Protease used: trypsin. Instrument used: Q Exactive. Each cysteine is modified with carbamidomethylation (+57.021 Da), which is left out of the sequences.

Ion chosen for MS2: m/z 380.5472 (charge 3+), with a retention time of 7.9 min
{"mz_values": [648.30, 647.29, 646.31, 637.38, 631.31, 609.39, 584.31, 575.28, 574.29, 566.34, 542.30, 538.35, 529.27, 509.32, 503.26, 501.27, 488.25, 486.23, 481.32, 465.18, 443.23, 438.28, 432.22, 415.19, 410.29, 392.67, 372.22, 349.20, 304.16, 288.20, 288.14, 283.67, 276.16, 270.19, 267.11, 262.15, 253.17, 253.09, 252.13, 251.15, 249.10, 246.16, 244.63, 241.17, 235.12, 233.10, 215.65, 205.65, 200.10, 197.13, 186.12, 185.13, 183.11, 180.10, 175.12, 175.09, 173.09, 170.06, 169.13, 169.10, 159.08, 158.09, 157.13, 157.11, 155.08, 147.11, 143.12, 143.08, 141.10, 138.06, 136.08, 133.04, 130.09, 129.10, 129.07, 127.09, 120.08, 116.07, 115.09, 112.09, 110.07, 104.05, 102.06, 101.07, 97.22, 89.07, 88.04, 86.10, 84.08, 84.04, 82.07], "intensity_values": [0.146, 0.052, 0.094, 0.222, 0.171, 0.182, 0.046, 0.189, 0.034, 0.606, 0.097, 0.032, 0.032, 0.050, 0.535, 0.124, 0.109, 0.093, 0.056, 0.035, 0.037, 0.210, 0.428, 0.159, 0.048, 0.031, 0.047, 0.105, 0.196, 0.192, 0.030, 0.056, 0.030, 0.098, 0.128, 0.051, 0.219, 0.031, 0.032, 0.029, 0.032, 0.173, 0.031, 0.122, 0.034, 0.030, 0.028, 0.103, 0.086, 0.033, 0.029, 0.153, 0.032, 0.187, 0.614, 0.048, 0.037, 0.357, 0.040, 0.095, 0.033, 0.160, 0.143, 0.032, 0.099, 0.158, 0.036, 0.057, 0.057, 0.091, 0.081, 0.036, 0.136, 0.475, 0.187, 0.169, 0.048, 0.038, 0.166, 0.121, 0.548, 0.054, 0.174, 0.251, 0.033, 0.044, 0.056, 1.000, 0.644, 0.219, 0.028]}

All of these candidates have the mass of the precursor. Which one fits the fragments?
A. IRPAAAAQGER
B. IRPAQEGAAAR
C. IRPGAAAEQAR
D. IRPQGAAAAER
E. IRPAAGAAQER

The answer is IRPAAGAAQER, option E. How many b and y ions match? 6 for A, 7 for B, 9 for C, 3 for D and 13 for E.

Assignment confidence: firm
Fragment assignments: 175.12 [y1] | 304.16 [y2] | 432.22 [y3] | 503.26 [y4] | 252.13 [y4 2+] | 574.29 [y5] | 631.31 [y6] | 270.19 [b2] | 438.28 [b4] | 509.32 [b5] | 566.34 [b6] | 283.67 [b6 2+] | 637.38 [b7] | 157.11 [y1-H2O] | 158.09 [y1-NH3] | 415.19 [y3-NH3] | 486.23 [y4-NH3] | 253.17 [b2-NH3] | 127.09 [b2-NH3 2+] | 246.16 [b5-H2O 2+] | 410.29 [a4] | 481.32 [a5] | 538.35 [a6] | 609.39 [a7] | 115.09 [internal AA-CO] | 129.07 [internal AG] | 141.10 [internal PA-CO] | 143.08 [internal AA] | 169.10 [internal PA] | 200.10 [internal AQ] | 84.04 [immonium E-H2O] | 86.10 [immonium L/I] | 101.07 [immonium Q] | 102.06 [immonium E] | 112.09 [immonium R-NH3]